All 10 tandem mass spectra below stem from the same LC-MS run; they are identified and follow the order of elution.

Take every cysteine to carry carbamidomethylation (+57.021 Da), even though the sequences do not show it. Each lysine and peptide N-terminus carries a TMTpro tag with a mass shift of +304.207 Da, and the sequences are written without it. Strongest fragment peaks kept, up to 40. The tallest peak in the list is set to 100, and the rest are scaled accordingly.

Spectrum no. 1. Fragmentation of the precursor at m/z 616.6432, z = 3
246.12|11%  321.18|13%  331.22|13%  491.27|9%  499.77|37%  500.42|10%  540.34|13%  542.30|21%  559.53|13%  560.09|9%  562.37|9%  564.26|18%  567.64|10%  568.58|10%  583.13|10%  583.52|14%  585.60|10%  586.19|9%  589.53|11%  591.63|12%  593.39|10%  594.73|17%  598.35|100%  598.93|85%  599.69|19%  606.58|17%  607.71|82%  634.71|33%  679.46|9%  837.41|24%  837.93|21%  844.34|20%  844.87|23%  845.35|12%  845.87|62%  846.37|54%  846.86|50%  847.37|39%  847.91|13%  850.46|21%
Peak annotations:
mz,ion
331.22,y2 +RR
499.77,y9++
564.26,y10++ +E
679.46,y12++ +ET
491.27,b2 +GE
850.46,b5 +ETE
837.41,b13++
540.34,y4-NH3
Peptide: GEETEGAGQQPERR
Confidence: very likely, 90%
Formula: C68[13C]7H123N23[15N]2O29 | Theoretical neutral mass: 1846.9094 Da | Matched intensity: 15%

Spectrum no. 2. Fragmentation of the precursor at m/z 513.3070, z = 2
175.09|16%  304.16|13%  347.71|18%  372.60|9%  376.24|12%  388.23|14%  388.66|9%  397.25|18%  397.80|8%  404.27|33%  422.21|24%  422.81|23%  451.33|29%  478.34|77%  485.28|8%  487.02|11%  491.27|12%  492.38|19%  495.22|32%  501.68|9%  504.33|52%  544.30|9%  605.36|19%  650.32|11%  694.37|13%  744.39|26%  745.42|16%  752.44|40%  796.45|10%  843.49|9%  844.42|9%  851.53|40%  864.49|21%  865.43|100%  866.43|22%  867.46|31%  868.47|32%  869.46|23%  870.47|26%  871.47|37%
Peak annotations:
mz,ion
175.09,y1 +R
492.38,y4 +AFV
650.32,y6 +TG
376.24,b1 +A
605.36,b4 +TGA
752.44,b5 +F
851.53,b6 +V
404.27,y3-NH3
504.33,precursor-H2O++
Peptide: ATGAFVR
Confidence: very likely, 95%
Formula: C40[13C]7H77N11[15N]2O12 | Theoretical neutral mass: 1024.5990 Da | Matched intensity: 26%

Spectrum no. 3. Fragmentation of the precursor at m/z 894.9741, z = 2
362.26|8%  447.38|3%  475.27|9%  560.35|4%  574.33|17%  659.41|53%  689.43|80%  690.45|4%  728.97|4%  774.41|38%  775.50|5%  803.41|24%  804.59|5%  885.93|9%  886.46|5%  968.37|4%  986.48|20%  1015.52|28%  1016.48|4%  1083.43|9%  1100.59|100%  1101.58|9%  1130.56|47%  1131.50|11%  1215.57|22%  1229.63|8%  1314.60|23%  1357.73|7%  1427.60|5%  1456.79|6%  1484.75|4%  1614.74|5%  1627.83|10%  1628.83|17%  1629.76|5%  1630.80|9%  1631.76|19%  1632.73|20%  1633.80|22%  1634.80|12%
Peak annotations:
mz,ion
560.35,y5
659.41,y6 +V
774.41,y7 +D
986.48,y9 +PD
1100.59,y10 +N
1215.57,y11 +D
1314.60,y12 +V
1427.60,y13 +I
362.26,b1 +G
475.27,b2 +I
574.33,b3 +V
689.43,b4 +D
803.41,b5 +N
1015.52,b7 +PD
1130.56,b8 +D
1229.63,b9 +V
1357.73,b10 +Q
1456.79,b11 +V
1614.74,b13 +AS
968.37,y9-H2O
1083.43,y10-NH3
447.38,a2
885.93,precursor-H2O++
690.45,b4 13C
804.59,b5 13C
1016.48,b7 13C
1101.58,y10 13C
1131.50,b8 13C
Peptide: GIVDNPDDVQVASR
Confidence: near certain, 99%
Formula: C69[13C]7H126N20[15N]2O27 | Theoretical neutral mass: 1787.9338 Da | Matched intensity: 81%

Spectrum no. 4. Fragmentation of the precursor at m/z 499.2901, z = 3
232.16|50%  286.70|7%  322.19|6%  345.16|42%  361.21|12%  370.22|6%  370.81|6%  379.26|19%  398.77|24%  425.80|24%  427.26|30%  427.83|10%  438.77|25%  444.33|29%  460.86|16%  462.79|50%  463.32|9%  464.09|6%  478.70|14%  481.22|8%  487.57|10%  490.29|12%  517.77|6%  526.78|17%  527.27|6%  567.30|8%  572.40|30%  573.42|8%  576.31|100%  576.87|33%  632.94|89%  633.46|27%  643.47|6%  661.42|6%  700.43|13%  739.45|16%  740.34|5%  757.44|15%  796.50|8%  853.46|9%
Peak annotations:
mz,ion
232.16,y2 +GR
345.16,y3 +L
444.33,y4 +V
572.40,y5 +Q
286.70,y5++
643.47,y6 +A
322.19,y6++
700.43,y7 +G
757.44,y8 +G
379.26,y8++
460.86,y9++ +Y
739.45,b4
796.50,b5 +G
398.77,b5++
853.46,b6 +G
427.26,b6++
462.79,b7++ +A
526.78,b8++ +Q
632.94,b10++ +VL
661.42,b11++ +G
517.77,b8-H2O++
567.30,b9-H2O++
576.31,b9++ or b3
573.42,y5 13C
740.34,b4 13C
Peptide: LGTYGGAQVLGR
Confidence: near certain, 99%
Formula: C60[13C]7H111N17[15N]2O19 | Theoretical neutral mass: 1494.8479 Da | Matched intensity: 75%

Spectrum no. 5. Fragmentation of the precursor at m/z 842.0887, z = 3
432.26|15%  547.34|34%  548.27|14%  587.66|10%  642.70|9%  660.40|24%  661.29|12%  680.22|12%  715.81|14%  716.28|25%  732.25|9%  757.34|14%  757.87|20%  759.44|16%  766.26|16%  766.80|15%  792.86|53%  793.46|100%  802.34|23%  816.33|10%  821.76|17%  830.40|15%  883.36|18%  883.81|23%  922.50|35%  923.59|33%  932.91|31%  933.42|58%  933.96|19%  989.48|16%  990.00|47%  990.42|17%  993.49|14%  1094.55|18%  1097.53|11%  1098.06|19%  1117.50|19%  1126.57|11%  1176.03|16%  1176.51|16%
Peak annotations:
mz,ion
432.26,y4
547.34,y5 +D
660.40,y6 +I
759.44,y7 +V
922.50,y8 +Y
993.49,y9 +A
1094.55,y10 +T
680.22,b10++
715.81,b11++ +A
766.26,b12++ +T
802.34,b13++ +A
883.36,b14++ +Y
933.42,b15++ +V
989.48,b16++ +I
1097.53,b18++ +DT
1176.03,b20++ +GV
757.34,b12-H2O++
792.86,b13-H2O++
548.27,y5 13C
661.29,y6 13C
Peptide: YTYPDTAGEGATAYVIDTGVR
Confidence: very likely, 90%
Formula: C106[13C]7H171N25[15N]2O38 | Theoretical neutral mass: 2523.2454 Da | Matched intensity: 48%

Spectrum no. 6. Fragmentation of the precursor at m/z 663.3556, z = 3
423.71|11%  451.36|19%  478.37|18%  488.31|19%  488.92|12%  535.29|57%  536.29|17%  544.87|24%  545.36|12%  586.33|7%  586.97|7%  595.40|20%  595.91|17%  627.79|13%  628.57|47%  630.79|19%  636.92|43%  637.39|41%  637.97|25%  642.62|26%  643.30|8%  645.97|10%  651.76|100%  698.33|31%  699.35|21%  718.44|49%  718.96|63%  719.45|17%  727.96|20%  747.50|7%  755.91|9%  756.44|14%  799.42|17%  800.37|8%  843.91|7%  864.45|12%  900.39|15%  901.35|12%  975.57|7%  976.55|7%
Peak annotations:
mz,ion
478.37,y4
535.29,y5 +G
698.33,y6 +Y
799.42,y7 +T
900.39,y8 +T
747.50,b4
975.57,b6 +VE
544.87,b7++ +I
595.40,b8++ +T
645.97,b9++ +T
755.91,b11++ +YG
864.45,b13++ +DT
586.33,b8-H2O++
636.92,b9-H2O++
718.44,b10-H2O++
536.29,y5 13C
800.37,y7 13C
Peptide: TVELVEITTYGDTSR
Confidence: very likely, 90%
Formula: C80[13C]7H143N19[15N]2O31 | Theoretical neutral mass: 1987.0434 Da | Matched intensity: 40%

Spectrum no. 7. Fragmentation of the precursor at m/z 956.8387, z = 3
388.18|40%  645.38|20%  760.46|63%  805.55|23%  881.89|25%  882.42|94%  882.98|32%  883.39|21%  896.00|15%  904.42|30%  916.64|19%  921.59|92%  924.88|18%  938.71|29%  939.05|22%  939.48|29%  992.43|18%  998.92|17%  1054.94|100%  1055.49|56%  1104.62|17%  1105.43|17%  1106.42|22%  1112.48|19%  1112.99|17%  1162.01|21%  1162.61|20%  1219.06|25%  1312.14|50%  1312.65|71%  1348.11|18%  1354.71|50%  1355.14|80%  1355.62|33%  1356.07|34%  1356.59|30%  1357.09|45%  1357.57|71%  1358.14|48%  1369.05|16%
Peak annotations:
mz,ion
388.18,y6++
998.92,y19++
1054.94,y20++ +L
1112.48,y21++ +D
1162.01,y22++ +V
1219.06,y23++ +I
645.38,b3 +QIV
760.46,b4 +D
1312.65,b22++
1348.11,b23++ +A
Peptide: QIVDLGCGTGAGTFALLDRFPEAR
Confidence: very likely, 90%
Formula: C120[13C]7H203N33[15N]2O38S | Theoretical neutral mass: 2867.4925 Da | Matched intensity: 27%

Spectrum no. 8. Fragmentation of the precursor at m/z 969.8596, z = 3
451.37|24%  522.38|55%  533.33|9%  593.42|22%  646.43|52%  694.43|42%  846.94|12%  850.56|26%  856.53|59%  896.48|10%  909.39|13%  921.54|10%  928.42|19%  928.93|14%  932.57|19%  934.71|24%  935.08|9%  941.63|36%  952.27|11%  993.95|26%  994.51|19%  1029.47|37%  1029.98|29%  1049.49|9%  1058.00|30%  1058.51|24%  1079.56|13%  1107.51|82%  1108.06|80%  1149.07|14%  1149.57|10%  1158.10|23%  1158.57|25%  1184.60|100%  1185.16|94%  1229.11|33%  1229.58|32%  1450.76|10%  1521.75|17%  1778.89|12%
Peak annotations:
mz,ion
451.37,y1 +K
522.38,y2 +A
593.42,y3 +A
694.43,y4 +T
850.56,y6 +GV
921.54,y7 +A
932.57,b6
1079.56,b7 +F
993.95,b15++
1029.47,b16++ +A
1058.00,b17++ +G
1107.51,b18++ +V
1158.57,b19++ +T
1229.11,b21++ +AA
846.94,b13-H2O++
928.42,b14-H2O++
1149.07,b19-H2O++
1184.60,b20-H2O++
Peptide: NVSDLVFSEQEASYLAGVTAAK
Confidence: very likely, 90%
Formula: C117[13C]14H209N27[15N]4O42 | Theoretical neutral mass: 2906.5522 Da | Matched intensity: 50%

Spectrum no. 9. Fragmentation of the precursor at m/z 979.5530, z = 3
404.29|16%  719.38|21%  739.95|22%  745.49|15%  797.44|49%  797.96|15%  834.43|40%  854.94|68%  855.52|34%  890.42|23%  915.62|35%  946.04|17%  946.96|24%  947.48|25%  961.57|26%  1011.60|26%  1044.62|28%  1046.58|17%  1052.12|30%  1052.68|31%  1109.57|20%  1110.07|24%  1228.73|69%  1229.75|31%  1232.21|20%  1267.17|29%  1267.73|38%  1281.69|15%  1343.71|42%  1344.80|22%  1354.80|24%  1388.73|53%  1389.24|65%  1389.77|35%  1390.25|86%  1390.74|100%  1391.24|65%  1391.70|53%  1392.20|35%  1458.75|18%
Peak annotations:
mz,ion
745.49,y7
915.62,y9 +GL
1044.62,y10 +E
1228.73,y12 +AL
1343.71,y13 +D
1458.75,y14 +D
946.04,y15++ +K
1052.12,y17++ +IV
1110.07,y18++ +D
1267.17,y21++ +AED
404.29,b1 +V
719.38,b4 +AED
834.43,b5 +D
947.48,b6 +I
1046.58,b7 +V
739.95,b8++ +K
797.44,b9++ +D
854.94,b10++ +D
890.42,b11++ +A
946.96,b12++ +L
1011.60,b13++ +E
1281.69,b19++
1229.75,y12 13C
1344.80,y13 13C
Peptide: VAEDDIVKDDALEGLTAVVTVR
Confidence: near certain, 99%
Formula: C116[13C]14H220N28[15N]4O43 | Theoretical neutral mass: 2935.6363 Da | Matched intensity: 50%

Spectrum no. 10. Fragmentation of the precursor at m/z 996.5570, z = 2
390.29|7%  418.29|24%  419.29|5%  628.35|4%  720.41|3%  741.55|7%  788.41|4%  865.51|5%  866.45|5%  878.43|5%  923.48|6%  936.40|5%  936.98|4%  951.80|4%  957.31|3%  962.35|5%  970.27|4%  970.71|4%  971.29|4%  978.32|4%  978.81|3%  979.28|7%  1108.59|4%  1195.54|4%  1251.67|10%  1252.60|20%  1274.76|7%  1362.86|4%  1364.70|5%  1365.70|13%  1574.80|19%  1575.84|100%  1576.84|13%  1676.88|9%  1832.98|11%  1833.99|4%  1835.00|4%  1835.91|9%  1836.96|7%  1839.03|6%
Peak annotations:
mz,ion
865.51,y9
1251.67,y13
1364.70,y14 +L
1574.80,y16 +PL
788.41,y16++
418.29,b1 +L
628.35,b3 +PL
741.55,b4 +L
390.29,a1
970.71,a7
419.29,b1 13C
Peptide: LPLLGSIEYAAGADAAR
Confidence: very likely, 90%
Formula: C83[13C]7H147N21[15N]2O27 | Theoretical neutral mass: 1991.1012 Da | Matched intensity: 25%

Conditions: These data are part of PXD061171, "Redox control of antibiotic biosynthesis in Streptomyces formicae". Species of origin: Streptomyces formicae. The sample: material: whole-cell biomass; medium: SFM agar; time: 5 days growth. The protease here was trypsin. The instrument in this experiment was Orbitrap Eclipse; ions were fragmented by CID. Expect fragment mass errors of up to 0.5 m/z.